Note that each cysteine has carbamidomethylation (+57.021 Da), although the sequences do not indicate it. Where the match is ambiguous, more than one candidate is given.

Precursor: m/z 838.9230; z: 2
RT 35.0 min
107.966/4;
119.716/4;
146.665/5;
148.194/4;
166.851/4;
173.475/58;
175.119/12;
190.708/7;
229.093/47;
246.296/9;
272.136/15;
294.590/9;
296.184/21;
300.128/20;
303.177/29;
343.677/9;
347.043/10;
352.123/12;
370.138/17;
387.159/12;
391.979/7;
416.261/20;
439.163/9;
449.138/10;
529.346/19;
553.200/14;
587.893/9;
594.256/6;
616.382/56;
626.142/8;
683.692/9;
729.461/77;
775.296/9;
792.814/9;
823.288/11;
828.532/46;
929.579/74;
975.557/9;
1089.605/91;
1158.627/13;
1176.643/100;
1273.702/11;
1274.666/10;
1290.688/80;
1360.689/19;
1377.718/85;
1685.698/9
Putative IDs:
  GGNASNSCTVLSLLGAR, probability 0.99
Mods: only the fixed ones
Elemental formula: C67H117N23O25S
Calculated monoisotopic mass: 1675.8312 Da
Mass error: +0.2 ppm
Intensity explained: 74%
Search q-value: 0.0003
Order not fixed by the main ion series: G1-N3, G15-A16
Interpreted peaks:
y1	175.119
y3	303.177
y4	416.261
y5	529.346
y6	616.382
y7	729.461
y8	828.532
y9	929.579
y10	1089.605
y11	1176.643
y12	1290.688
y13	1377.718
b3	229.093
b4	300.128
b5	387.159
y11-H2O	1158.627
y13-NH3	1360.689
b5-NH3	370.138
a4	272.136

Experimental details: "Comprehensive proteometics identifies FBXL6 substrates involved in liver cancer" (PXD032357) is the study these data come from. Sampled organism(s): Mus musculus. Sample details: material: liver tissue; health: normal tissue. Proteins were subjected to digestion with trypsin. The peptide ions were fragmented by HCD; the mass spectrometer was Orbitrap Fusion.